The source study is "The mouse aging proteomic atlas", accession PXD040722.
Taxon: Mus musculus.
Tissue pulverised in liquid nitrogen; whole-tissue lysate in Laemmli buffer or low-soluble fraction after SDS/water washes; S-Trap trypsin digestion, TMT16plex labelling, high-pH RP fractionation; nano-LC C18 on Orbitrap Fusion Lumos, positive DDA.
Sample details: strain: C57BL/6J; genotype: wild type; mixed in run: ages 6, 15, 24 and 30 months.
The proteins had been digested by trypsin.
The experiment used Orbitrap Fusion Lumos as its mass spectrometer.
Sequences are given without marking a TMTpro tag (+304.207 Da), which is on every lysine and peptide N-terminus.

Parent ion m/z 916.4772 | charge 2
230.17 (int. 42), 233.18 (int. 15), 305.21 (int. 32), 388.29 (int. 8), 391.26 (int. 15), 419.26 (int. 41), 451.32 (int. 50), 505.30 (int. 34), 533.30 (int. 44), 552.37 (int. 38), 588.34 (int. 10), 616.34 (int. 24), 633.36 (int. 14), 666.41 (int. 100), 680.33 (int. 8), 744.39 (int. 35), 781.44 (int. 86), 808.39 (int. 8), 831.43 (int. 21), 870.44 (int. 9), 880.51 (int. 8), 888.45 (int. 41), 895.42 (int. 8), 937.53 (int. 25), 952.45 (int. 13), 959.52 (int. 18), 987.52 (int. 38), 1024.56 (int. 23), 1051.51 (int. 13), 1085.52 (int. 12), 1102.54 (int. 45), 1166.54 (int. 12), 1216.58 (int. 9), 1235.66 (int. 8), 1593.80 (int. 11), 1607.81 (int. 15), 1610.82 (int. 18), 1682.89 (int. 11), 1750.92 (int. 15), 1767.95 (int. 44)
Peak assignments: 451.32 -> y_1 +K; 552.37 -> y_2 +T; 666.41 -> y_3 +N; 781.44 -> y_4 +N[Deamidated]; 880.51 -> y_5 +V; 937.53 -> y_6 +G; 1024.56 -> y_7 +S; 419.26 -> b_1 +N; 533.30 -> b_2 +N; 680.33 -> b_3 +M[Oxidation]; 808.39 -> b_4 +Q; 895.42 -> b_5 +S; 952.45 -> b_6 +G; 1051.51 -> b_7 +V; 1166.54 -> b_8 +N[Deamidated]; 1235.66 -> y_9-CH4SO; 616.34 -> b_3-CH4SO; 744.39 -> b_4-CH4SO; 831.43 -> b_5-CH4SO; 888.45 -> b_6-CH4SO; 987.52 -> b_7-CH4SO; 1102.54 -> b_8-CH4SO; 1216.58 -> b_9-CH4SO; 391.26 -> a_1; 505.30 -> a_2; 305.21 -> tag ion
Rank 1: NNM[Oxidation]QSGVN[Deamidated]NTK, probability 99%
Mods: oxidation on M3 and deamidation on N8; Calculated monoisotopic mass: 1830.9391 Da; Explained intensity: 76%; Bond coverage: 10 of 10; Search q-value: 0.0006; Neutral mass: 1830.940 Da; Order not fixed by the main ion series: none